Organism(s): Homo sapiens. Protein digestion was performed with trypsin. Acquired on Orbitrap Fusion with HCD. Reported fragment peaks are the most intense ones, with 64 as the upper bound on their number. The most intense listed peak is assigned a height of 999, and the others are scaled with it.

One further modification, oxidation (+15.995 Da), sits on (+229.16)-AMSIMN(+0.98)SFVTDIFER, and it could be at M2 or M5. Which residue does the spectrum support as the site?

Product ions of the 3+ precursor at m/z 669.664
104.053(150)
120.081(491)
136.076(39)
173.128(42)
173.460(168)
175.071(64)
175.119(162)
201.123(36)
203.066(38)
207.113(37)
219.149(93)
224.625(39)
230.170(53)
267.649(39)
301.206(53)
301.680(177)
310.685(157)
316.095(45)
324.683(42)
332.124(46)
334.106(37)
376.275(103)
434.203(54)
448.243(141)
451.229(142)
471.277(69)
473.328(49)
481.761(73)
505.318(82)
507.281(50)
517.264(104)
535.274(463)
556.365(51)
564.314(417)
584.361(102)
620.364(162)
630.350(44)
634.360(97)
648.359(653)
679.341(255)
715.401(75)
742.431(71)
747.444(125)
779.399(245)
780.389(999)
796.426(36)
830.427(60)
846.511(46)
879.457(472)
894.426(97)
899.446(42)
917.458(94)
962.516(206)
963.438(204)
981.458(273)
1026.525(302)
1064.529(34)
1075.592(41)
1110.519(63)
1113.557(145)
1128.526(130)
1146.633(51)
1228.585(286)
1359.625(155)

b3 at 535.274, b4 at 648.359 and y11 at 1359.625 can be explained by M2 but not by M5. M2 carries the modification: (+229.16)-AM(+15.99)SIMN(+0.98)SFVTDIFER.

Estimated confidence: 99%
Peak labels: immonium M at 104.053, immonium F at 120.081, internal-SI-CO at 173.128, internal-N(+0.98)S-CO at 175.071, y1 at 175.119, internal-SI at 201.123, internal-N(+0.98)S at 203.066, cleaved tag at 230.170, b1 at 301.206, internal-MN(+0.98)S-H2O at 316.095, internal-MN(+0.98)S at 334.106, y3-NH3 at 434.203, b2 at 448.243, y3 at 451.229, b3-CH4SO at 471.277, a3 at 507.281, b3-H2O at 517.264, b3 at 535.274, y4 at 564.314, b4-CH4SO at 584.361, a4 at 620.364, b4-H2O at 630.350, b4 at 648.359, y5 at 679.341, b5-CH4SO at 715.401, b5 at 779.399, y6 at 780.389, b6-CH4SO at 830.427, y7 at 879.457, b6 at 894.426, b7-CH4SO at 917.458, b7 at 981.458, y8 at 1026.525, b8-CH4SO at 1064.529, b8-H2O at 1110.519, y9 at 1113.557, b8 at 1128.526, y10 at 1228.585, y11 at 1359.625